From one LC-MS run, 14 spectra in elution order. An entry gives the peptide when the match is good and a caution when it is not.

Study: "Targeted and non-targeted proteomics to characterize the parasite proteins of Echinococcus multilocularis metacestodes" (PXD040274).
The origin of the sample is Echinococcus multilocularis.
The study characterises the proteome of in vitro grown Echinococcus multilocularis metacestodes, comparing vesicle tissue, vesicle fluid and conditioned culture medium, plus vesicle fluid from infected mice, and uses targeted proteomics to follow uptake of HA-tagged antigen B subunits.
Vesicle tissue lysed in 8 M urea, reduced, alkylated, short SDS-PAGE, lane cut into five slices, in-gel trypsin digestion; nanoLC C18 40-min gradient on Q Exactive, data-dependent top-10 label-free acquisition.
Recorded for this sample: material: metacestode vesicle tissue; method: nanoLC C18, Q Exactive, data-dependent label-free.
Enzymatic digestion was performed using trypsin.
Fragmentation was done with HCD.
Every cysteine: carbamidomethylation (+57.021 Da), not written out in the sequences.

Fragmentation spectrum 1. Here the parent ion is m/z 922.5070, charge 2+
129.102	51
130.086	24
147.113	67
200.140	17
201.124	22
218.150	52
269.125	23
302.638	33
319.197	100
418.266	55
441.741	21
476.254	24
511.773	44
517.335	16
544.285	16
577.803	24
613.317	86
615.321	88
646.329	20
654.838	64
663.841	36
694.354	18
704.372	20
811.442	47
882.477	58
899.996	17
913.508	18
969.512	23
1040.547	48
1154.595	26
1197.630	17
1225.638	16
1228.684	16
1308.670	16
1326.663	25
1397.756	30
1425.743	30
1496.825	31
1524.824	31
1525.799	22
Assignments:
* 147.113 = y1+
* 218.150 = y2+
* 319.197 = y3+
* 418.266 = y4+
* 517.335 = y5+
* 1228.684 = y13+
* 544.285 = b6+
* 615.321 = b7+
* 811.442 = b9+
* 882.477 = b10+
* 441.741 = b10++
* 969.512 = b11+
* 1040.547 = b12+
* 1154.595 = b13+
* 577.803 = b13++
* 1225.638 = b14+
* 613.317 = b14++
* 1326.663 = b15+
* 663.841 = b15++
* 1425.743 = b16+
* 1524.824 = b17+
* 129.102 = y1-H2O+
* 130.086 = y1-NH3+
* 200.140 = y2-H2O+
* 201.124 = y2-NH3+
* 476.254 = b11-H2O++
* 511.773 = b12-H2O++
* 1308.670 = b15-H2O+
* 654.838 = b15-H2O++
* 704.372 = b16-H2O++
* 1197.630 = a14+
* 1397.756 = a16+
* 1496.825 = a17+
First choice: TRGGTAAPVASANATVVTAK isolated at M+1
Posterior probability: 99%
Elemental formula: C77H135N25O27
Neutral mass: 1842.999 Da (M+1 peak)
Residues whose order the peaks leave open: T1-A6, P8-V9

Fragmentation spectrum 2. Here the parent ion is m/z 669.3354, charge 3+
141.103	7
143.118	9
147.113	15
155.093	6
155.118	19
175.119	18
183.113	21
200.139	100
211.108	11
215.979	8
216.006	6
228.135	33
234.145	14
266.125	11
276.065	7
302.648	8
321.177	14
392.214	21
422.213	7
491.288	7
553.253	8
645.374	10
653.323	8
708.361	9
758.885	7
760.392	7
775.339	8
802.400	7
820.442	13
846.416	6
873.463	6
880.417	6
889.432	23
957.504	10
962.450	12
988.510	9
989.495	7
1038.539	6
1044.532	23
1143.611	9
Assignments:
* 147.113 = y1+
* 234.145 = y2+
* 321.177 = y3+
* 392.214 = y4+
* 491.288 = y5+
* 820.442 = y8+
* 957.504 = y9+
* 1044.532 = y10+
* 1143.611 = y11+
* 708.361 = y14++
* 758.885 = y15++
* 802.400 = y16++
* 889.432 = y18++
* 228.135 = b2+
* 211.108 = b2-NH3+
* 200.139 = a2+
First choice: NLSSSTSGQVSHSELVASSK isolated at M+1
Posterior probability: 99%
Elemental formula: C81H137N25O34
Neutral mass: 2004.984 Da (M+1 peak)
Residues whose order the peaks leave open: N1-L2, S7-Q9, S13-L15

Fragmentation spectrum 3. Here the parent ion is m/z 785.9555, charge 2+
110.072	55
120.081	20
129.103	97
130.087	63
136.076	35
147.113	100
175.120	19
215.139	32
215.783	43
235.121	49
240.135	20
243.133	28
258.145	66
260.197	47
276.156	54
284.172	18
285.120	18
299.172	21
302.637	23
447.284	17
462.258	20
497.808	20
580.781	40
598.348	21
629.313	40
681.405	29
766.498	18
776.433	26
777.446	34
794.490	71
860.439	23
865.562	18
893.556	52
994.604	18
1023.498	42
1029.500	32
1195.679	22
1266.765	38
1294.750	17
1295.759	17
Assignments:
* 147.113 = y1+
* 276.156 = y2+
* 462.258 = y4+
* 681.405 = b6+
* 794.490 = b7+
* 893.556 = b8+
* 447.284 = b8++
* 994.604 = b9+
* 497.808 = b9++
* 1195.679 = b11+
* 598.348 = b11++
* 1294.750 = b12+
* 129.103 = y1-H2O+
* 130.087 = y1-NH3+
* 258.145 = y2-H2O+
* 766.498 = a7+
* 865.562 = a8+
* 1295.759 = b12+ isotope
First choice: RINSPLIVTNSVEK isolated at M+1
Posterior probability: 99%
Elemental formula: C68H120N20O22
Neutral mass: 1569.896 Da (M+1 peak)
Residues whose order the peaks leave open: R1-L6

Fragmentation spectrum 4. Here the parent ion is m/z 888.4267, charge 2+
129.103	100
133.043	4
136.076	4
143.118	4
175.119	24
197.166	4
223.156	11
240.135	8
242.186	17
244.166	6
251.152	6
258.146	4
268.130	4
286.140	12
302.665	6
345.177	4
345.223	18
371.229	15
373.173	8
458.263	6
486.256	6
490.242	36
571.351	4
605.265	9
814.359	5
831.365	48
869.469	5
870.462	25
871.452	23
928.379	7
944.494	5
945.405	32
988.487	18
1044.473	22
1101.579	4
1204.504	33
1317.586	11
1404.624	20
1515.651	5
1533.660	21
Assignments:
* 175.119 = y1+
* 490.242 = y3+
* 605.265 = y4+
* 831.365 = y6+
* 945.405 = y7+
* 1044.473 = y8+
* 1204.504 = y9+
* 1317.586 = y10+
* 1404.624 = y11+
* 1533.660 = y12+
* 242.186 = b2+
* 371.229 = b3+
* 458.263 = b4+
* 571.351 = b5+
* 944.494 = b8+
* 928.379 = y7-NH3+
* 1515.651 = y12-H2O+
* 240.135 = int. KE-H2O
* 258.146 = int. KE
* 345.177 = int. KES
* 133.043 = C(cam) immonium
First choice: IKESLCVNPEDWER isolated at M+1
Posterior probability: 99%
Elemental formula: C76H119N21O26S
Neutral mass: 1774.839 Da (M+1 peak)
Residues whose order the peaks leave open: I1-K2, P9-E10, W12-E13

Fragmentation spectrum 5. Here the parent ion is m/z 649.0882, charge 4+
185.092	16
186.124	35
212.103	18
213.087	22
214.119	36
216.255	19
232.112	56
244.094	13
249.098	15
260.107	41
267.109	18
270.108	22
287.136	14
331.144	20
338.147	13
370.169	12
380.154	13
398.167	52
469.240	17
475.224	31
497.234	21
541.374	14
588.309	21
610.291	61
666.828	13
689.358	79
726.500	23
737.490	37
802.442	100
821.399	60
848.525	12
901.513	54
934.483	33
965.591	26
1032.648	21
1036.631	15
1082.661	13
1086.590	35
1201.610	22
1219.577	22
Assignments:
* 821.399 = y8+
* 934.483 = y9+
* 214.119 = b2+
* 1219.577 = b10+
* 610.291 = b10++
* 186.124 = a2+
First choice: VNPN(deam)YFRPTEVDLLIGDSSKAEK
Posterior probability: 40%
Also possible: VNPNYFRPTEVDLLIGDSSKAEK isolated at M+1, probability 15%; something unlisted, probability 45%
A deamidated peptide is hard to tell from a heavier isotope of the unmodified one.
Neutral mass: 2592.324 Da

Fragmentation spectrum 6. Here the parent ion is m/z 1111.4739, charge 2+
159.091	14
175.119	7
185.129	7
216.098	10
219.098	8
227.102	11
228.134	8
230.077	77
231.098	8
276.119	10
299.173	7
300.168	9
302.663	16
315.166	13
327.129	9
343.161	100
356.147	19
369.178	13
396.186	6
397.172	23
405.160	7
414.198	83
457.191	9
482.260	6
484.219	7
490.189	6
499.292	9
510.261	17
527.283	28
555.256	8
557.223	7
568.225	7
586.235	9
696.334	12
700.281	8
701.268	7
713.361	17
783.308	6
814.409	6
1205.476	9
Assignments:
* 219.098 = y2+
* 276.119 = y3+
* 405.160 = y4+
* 1205.476 = y11+
* 230.077 = b2+
* 343.161 = b3+
* 414.198 = b4+
* 527.283 = b5+
* 713.361 = b6+
* 814.409 = b7+
* 396.186 = b4-H2O+
* 397.172 = b4-NH3+
* 510.261 = b5-NH3+
* 696.334 = b6-NH3+
* 315.166 = a3+
* 185.129 = int. LA
* 216.098 = int. NT
* 227.102 = int. PE
* 228.134 = int. NL
* 231.098 = int. ET
* 299.173 = int. NLA
* 300.168 = int. LW
* 356.147 = int. PEE
* 457.191 = int. PEET
* 586.235 = int. PEETE
* 700.281 = int. PEETEN
* 159.091 = W immonium
First choice: DNLALWTSDPEETENTEGAE isolated at M+1
Posterior probability: 98%
Elemental formula: C92H137N23O41
Neutral mass: 2220.933 Da (M+1 peak)
Residues whose order the peaks leave open: D1-N2, S8-D9, P10-T16, A19-E20

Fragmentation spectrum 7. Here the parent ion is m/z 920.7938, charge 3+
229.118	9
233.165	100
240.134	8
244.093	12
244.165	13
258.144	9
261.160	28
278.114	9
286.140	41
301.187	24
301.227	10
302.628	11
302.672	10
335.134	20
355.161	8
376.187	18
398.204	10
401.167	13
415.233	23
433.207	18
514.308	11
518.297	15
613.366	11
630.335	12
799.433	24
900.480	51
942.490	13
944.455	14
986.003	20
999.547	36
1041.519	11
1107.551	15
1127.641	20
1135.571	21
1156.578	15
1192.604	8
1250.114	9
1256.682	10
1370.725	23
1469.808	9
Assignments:
* 244.165 = y2+
* 301.187 = y3+
* 415.233 = y4+
* 613.366 = y6+
* 799.433 = y8+
* 900.480 = y9+
* 999.547 = y10+
* 1127.641 = y11+
* 1256.682 = y12+
* 1370.725 = y13+
* 1469.808 = y14+
* 942.490 = y18++
* 986.003 = y19++
* 1107.551 = y21++
* 1192.604 = y23++
* 1250.114 = y24++
* 261.160 = b2+
* 376.187 = b3+
* 433.207 = b4+
* 398.204 = y4-NH3+
* 1041.519 = y20-NH3++
* 233.165 = a2+
* 229.118 = int. LD
* 240.134 = int. EK-H2O
* 244.093 = int. DQ
* 258.144 = int. EK
* 286.140 = int. LDG
* 401.167 = int. DGLD
First choice: FLDGLDQSGVEEVNEKVTGEVVNGPK isolated at M+1
Posterior probability: 99%
Elemental formula: C119H191N31O44
Neutral mass: 2759.360 Da (M+1 peak)
Residues whose order the peaks leave open: F1-L2, D6-Q7, G9-E12, G19-E20, P25-K26

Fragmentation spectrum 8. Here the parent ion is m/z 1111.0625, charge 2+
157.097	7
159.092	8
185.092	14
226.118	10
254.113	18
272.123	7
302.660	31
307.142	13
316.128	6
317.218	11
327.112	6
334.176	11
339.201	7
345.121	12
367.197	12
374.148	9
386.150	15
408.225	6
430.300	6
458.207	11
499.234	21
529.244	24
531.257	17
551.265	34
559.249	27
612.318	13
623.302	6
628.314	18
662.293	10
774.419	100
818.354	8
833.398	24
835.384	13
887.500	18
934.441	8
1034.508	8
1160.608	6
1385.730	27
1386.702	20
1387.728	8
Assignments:
* 317.218 = y3+
* 430.300 = y4+
* 774.419 = y7+
* 887.500 = y8+
* 1160.608 = y10+
* 1385.730 = y12+
* 334.176 = b3+
* 835.384 = b8+
* 559.249 = b6-NH3+
* 818.354 = b8-NH3+
* 327.112 = int. PSC-H2O
* 345.121 = int. PSC
* 374.148 = int. NMQ
* 386.150 = int. PQC
* 458.207 = int. IPSC
* 499.234 = int. PQCI
* 529.244 = int. PSCIA
* 612.318 = int. PQCII
* 628.314 = int. PSCIAV
First choice: IGYAGNMQPQCIIPSCIAVK isolated at M+1
Posterior probability: 90%
Elemental formula: C96H158N26O28S3
Neutral mass: 2220.110 Da (M+1 peak)
Residues whose order the peaks leave open: I1-Y3, A4-Q8, P9-Q10, C11-I12, P14-C16, A18-K20

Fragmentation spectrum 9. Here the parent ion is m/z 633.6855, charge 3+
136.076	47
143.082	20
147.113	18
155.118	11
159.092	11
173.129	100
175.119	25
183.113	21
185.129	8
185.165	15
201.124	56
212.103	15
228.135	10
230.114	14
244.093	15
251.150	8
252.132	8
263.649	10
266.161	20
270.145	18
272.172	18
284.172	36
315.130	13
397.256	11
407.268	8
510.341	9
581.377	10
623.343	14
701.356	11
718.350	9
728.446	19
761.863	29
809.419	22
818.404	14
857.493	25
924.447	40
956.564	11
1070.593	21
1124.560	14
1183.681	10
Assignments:
* 147.113 = y1+
* 284.172 = y2+
* 397.256 = y3+
* 510.341 = y4+
* 581.377 = y5+
* 728.446 = y6+
* 857.493 = y7+
* 956.564 = y8+
* 1070.593 = y9+
* 1183.681 = y10+
* 201.124 = b2+
* 266.161 = y2-H2O+
* 183.113 = b2-H2O+
* 270.145 = b3-H2O+
* 173.129 = a2+
* 185.129 = int. LA
* 228.135 = int. LN
* 244.093 = int. DQ
* 251.150 = int. IH
* 315.130 = int. ADQ
First choice: VTSLADQLNVEFALIHK isolated at M+1
Posterior probability: 99%
Elemental formula: C86H140N22O26
Neutral mass: 1898.035 Da (M+1 peak)
Residues whose order the peaks leave open: V1-T2, S3-Q7

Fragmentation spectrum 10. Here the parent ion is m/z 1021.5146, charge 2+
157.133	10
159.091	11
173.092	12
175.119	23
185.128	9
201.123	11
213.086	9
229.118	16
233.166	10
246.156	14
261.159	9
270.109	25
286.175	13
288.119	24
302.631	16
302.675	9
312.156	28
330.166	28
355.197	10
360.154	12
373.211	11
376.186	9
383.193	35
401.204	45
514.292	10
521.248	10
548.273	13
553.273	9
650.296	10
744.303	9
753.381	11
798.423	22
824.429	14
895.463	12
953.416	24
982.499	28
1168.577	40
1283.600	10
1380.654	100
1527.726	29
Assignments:
* 175.119 = y1+
* 553.273 = y4+
* 753.381 = y6+
* 824.429 = y7+
* 895.463 = y8+
* 982.499 = y9+
* 1168.577 = y10+
* 1283.600 = y11+
* 1380.654 = y12+
* 1527.726 = y13+
* 229.118 = b2+
* 330.166 = b3+
* 401.204 = b4+
* 514.292 = b5+
* 312.156 = b3-H2O+
* 383.193 = b4-H2O+
* 201.123 = a2+
* 373.211 = a4+
* 157.133 = int. AI-CO
* 173.092 = int. TA
* 185.128 = int. AI
* 213.086 = int. PD
* 233.166 = int. IF-CO
* 261.159 = int. IF
* 270.109 = int. DTA-H2O
* 286.175 = int. TAI
* 288.119 = int. DTA
* 360.154 = int. FPD
* 159.091 = W immonium
First choice: LDTAIFPDWSAASIQSYR isolated at M+1
Posterior probability: 90%
Elemental formula: C93H137N23O29
Neutral mass: 2041.015 Da (M+1 peak)
Residues whose order the peaks leave open: L1-D2, S13-I14, Q15-Y17

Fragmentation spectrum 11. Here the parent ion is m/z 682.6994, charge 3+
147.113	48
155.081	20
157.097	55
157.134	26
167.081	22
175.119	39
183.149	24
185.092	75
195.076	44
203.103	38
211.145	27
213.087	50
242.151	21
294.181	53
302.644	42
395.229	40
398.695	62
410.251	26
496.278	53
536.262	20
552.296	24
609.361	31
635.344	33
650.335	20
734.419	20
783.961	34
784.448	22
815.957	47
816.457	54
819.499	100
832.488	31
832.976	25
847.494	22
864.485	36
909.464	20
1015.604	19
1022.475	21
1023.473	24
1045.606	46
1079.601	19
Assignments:
* 147.113 = y1+
* 294.181 = y2+
* 395.229 = y3+
* 496.278 = y4+
* 609.361 = y5+
* 819.499 = y7+
* 410.251 = y7++
* 815.957 = y14++
* 864.485 = y15++
* 783.961 = y14-CH4SO++
* 832.488 = y15-CH4SO++
* 213.087 = b2-H2O+
* 203.103 = a2+
* 536.262 = int. PPGFH
* 552.296 = int. PGFHL
* 816.457 = y14++ isotope
First choice: ETSPPGFHLM(ox)IPLITTFK isolated at M+1
Posterior probability: 99%
Elemental formula: C96H149N21O26S
Neutral mass: 2045.076 Da (M+1 peak)
Residues whose order the peaks leave open: E1-S3, P5-I11, P12-L13

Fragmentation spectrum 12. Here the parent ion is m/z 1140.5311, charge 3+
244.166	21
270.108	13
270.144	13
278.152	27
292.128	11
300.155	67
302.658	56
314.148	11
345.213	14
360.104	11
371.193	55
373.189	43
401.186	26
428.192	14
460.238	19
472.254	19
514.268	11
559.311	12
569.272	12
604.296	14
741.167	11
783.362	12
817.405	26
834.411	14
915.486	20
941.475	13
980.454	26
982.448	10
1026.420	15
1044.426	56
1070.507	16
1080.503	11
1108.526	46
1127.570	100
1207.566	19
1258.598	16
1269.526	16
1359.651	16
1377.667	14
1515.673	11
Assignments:
* 244.166 = y2+
* 345.213 = y3+
* 460.238 = y4+
* 559.311 = y5+
* 915.486 = y8+
* 1127.570 = y10+
* 1258.598 = y11+
* 1359.651 = y12+
* 1044.426 = b9+
* 1269.526 = b11+
* 1515.673 = b13+
* 1026.420 = b9-H2O+
* 270.108 = int. PDG
* 360.104 = int. DED
* 373.189 = int. PQF
* 401.186 = int. ATMP
* 472.254 = int. PQFV
* 514.268 = int. WLVD
* 569.272 = int. PDGWL
First choice: KPDDWDESAPQFVIDEDATMPDGWLVDTPK isolated at M+2
Posterior probability: 90%
Elemental formula: C152H221N35O53S
Neutral mass: 3418.571 Da (M+2 peak)
Residues whose order the peaks leave open: K1-A9, P10-Q11, F12-V13, I14-A18, P21-D22, G23-L25, P29-K30

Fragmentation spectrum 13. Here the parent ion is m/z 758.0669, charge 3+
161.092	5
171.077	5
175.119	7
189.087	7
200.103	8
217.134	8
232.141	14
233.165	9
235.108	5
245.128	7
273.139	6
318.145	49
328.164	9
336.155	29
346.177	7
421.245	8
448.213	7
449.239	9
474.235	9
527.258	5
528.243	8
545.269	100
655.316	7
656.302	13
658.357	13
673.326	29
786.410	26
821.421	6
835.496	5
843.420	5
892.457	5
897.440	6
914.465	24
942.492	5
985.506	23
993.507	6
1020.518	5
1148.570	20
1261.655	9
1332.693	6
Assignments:
* 175.119 = y1+
* 843.420 = y7+
* 942.492 = y8+
First choice: NYHSAIIPAILHVLDDEVPR
Posterior probability: 55%
Also possible: something unlisted, probability 45%
Neutral mass: 2271.179 Da

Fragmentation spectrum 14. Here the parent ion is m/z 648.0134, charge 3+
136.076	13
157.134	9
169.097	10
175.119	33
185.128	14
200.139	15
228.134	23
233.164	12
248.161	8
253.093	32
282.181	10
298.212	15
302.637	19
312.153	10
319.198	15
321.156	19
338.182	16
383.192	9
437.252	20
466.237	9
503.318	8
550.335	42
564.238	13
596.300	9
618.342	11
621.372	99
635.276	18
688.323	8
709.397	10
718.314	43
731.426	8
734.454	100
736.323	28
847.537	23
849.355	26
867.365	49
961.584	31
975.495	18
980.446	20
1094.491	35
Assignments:
* 175.119 = y1+
* 338.182 = y2+
* 437.252 = y3+
* 550.335 = y4+
* 621.372 = y5+
* 734.454 = y6+
* 847.537 = y7+
* 961.584 = y8+
* 253.093 = b2+
* 564.238 = b5+
* 635.276 = b6+
* 736.323 = b7+
* 867.365 = b8+
* 980.446 = b9+
* 1094.491 = b10+
* 321.156 = y2-NH3+
* 718.314 = b7-H2O+
* 849.355 = b8-H2O+
* 157.134 = int. LA-CO
* 185.128 = int. LA
* 200.139 = int. LN-CO
* 228.134 = int. LN
* 298.212 = int. ILA
* 312.153 = int. PDV
* 383.192 = int. PDVA
* 136.076 = Y immonium
First choice: DHPDVATMLNILALVYR isolated at M+1
Posterior probability: 99%
Elemental formula: C87H141N23O25S
Neutral mass: 1941.018 Da (M+1 peak)
Residues whose order the peaks leave open: D1-H2, P3-V5